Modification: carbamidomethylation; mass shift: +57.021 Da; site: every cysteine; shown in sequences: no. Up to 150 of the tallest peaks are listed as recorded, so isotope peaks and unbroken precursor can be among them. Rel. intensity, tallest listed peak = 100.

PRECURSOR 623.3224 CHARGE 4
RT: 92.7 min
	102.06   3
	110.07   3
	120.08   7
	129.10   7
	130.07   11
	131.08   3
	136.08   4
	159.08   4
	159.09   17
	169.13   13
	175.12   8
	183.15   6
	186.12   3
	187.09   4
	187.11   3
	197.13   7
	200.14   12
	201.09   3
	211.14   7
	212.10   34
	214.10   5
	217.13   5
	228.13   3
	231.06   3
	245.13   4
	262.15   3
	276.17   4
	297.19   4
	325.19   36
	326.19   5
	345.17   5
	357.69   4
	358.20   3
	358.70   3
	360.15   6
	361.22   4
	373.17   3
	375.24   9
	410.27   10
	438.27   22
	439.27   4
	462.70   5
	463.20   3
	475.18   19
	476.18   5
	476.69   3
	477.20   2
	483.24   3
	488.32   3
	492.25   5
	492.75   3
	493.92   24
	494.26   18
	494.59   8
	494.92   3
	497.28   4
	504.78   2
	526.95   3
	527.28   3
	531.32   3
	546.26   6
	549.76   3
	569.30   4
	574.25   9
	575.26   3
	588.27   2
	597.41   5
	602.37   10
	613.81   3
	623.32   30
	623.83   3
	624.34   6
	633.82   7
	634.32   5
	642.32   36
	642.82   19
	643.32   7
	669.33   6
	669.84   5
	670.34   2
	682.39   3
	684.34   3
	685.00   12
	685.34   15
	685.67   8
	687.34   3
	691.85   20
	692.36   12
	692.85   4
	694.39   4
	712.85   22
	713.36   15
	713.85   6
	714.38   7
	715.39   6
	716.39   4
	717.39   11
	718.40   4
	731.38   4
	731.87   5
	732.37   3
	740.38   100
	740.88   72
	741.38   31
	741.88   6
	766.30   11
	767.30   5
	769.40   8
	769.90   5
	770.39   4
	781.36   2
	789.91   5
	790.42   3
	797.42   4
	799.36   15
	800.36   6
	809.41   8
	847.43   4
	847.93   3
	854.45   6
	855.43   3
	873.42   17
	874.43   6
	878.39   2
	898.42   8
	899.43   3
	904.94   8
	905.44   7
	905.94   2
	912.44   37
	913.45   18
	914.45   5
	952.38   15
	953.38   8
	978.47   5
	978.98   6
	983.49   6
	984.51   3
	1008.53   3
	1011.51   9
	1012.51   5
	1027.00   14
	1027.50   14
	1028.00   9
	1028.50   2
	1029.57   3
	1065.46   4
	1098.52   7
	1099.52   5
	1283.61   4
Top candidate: IPNIPFDDVPVGKDEHDNIVTR - 98%
PTMs: none; Monoisotopic mass: 2489.2551 Da; Precursor mass error: +2.2 ppm; Explained intensity: 71%; Bond coverage: 19 of 21; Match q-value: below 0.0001; Observed mass: 2489.260 Da; Order not shown by the fragments: I1-P2, V20-T21
Identified fragments:
- y1, 175.12
- y3, 375.24
- y4, 488.32
- y5, 602.37
- y6, 717.39
- y7, 854.45
- y8, 983.49
- y8^2, 492.25
- y9, 1098.52
- y9^2, 549.76
- y10^2, 613.81
- y11^2, 642.32
- y12^2, 691.85
- y13^2, 740.38
- y13^3, 493.92
- y14^2, 789.91
- y14^3, 526.95
- y15^2, 847.43
- y16^2, 904.94
- y17^2, 978.47
- y18^2, 1027.00
- y18^3, 685.00
- b2, 211.14
- b3, 325.19
- b4, 438.27
- b6, 682.39
- b7, 797.42
- b8, 912.44
- b9, 1011.51
- y8-H2O^2, 483.24
- y13-H2O^2, 731.38
- y13-NH3^2, 731.87
- a2, 183.15
- a3, 297.19
- a4, 410.27
- prec^4, 623.32
- int(VP-CO), 169.13
- int(GK), 186.12
- int(VP), 197.13
- int(NI-CO), 200.14
- int(PN), 212.10
- int(PF-CO), 217.13
- int(NI), 228.13
- int(DD), 231.06
- int(PF), 245.13
- int(PFD), 360.15
- int(PFDD), 475.18
- int(FDDV), 477.20
- int(PNIPF), 569.30
- int(PFDDV), 574.25
- int(PNIPFD), 684.34
- immonium E, 102.06
- immonium H, 110.07
- immonium F, 120.08
- b3 M+1, 326.19
- b4 M+1, 439.27
- int(PFDD) M+1, 476.18
- y8^2 M+1, 492.75
- y13^3 M+1, 494.26
- y13^3 M+2, 494.59
- y13^3 M+3, 494.92
- y14^3 M+1, 527.28
- y11^2 M+1, 642.82
- y11^2 M+2, 643.32
- y18^3 M+1, 685.34
- y18^3 M+2, 685.67
- y12^2 M+1, 692.36
- y12^2 M+2, 692.85
- y6 M+1, 718.40
- y13-NH3^2 M+1, 732.37
- y13^2 M+1, 740.88
- y13^2 M+2, 741.38
- y13^2 M+3, 741.88
- y14^2 M+1, 790.42
- y15^2 M+1, 847.93
- y16^2 M+1, 905.44
- y16^2 M+2, 905.94
- b8 M+1, 913.45
- b8 M+2, 914.45
- y17^2 M+1, 978.98
- b9 M+1, 1012.51
- y18^2 M+1, 1027.50
- y18^2 M+2, 1028.00
- y18^2 M+3, 1028.50
- y9 M+1, 1099.52
Probable second peptide in the scan: DTDRDYWLSAEEAKDYGLVSR [z=4] - y2 262.15, y3 361.22, y5 531.32, y6 694.39, b6 766.30, b7 952.38, b8 1065.46

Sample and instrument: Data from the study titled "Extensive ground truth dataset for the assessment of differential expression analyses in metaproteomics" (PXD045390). Proteolytic enzyme: trypsin. MS instrument: Orbitrap Exploris 480 | fragmentation: HCD.